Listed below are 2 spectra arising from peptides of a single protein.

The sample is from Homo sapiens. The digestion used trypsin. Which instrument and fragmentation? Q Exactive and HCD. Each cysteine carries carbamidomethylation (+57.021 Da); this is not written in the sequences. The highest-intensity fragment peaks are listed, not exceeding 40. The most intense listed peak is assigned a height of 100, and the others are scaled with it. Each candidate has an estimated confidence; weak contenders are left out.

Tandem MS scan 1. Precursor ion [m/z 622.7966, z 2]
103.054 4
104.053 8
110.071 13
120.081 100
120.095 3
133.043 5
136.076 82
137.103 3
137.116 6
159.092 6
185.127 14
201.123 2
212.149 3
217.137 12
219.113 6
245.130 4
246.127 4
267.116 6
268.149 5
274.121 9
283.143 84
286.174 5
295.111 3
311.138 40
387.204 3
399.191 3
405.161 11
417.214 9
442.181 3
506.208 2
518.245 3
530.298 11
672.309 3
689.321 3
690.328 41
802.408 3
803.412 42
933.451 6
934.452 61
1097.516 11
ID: FYMLCLMTR(+10)
Confidence in the match: 0.99
Lower-ranked matches: none in contention
Interpreted peaks: y1 (185.127) | y2 (286.174) | y3 (417.214) | y4 (530.298) | y5 (690.328) | y6 (803.412) | y7 (934.452) | y8 (1097.516) | b2 (311.138) | b3 (442.181) | a2 (283.143) | internal ML-CO (217.137) | internal ML (245.130) | internal LC-CO (246.127) | internal YM-CO (267.116) | internal LC (274.121) | internal YM (295.111) | internal LCL (387.204) | internal MLC (405.161) | internal CLMT (506.208) | internal MLCL (518.245) | Imm-M (104.053) | Imm-F (120.081) | Imm-C(cam) (133.043) | Imm-Y (136.076)

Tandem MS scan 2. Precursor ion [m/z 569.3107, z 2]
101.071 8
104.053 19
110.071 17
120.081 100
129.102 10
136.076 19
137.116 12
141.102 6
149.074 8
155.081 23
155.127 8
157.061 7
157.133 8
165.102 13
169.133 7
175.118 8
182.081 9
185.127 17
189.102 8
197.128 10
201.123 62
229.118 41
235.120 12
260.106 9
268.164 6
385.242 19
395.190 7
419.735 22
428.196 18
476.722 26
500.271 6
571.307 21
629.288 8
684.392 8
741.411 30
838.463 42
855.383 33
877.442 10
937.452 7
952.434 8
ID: DLAPGIADSLR(+10)
Confidence in the match: 0.99
Lower-ranked matches: none in contention
Interpreted peaks: y1 (185.127) | y3 (385.242) | y4 (500.271) | y5 (571.307) | y6 (684.392) | y7 (741.411) | y8 (838.463) | y8++ (419.735) | b2 (229.118) | a2 (201.123) | internal PGI (268.164)

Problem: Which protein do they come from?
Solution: DNA-directed RNA polymerase I subunit RPA2 (POLR1B, Q9H9Y6).

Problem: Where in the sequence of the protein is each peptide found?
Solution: FYMLCLMTR (343-351), DLAPGIADSLR (569-579).

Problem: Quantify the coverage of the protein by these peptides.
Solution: Coverage = 20/1135 residues = 2%.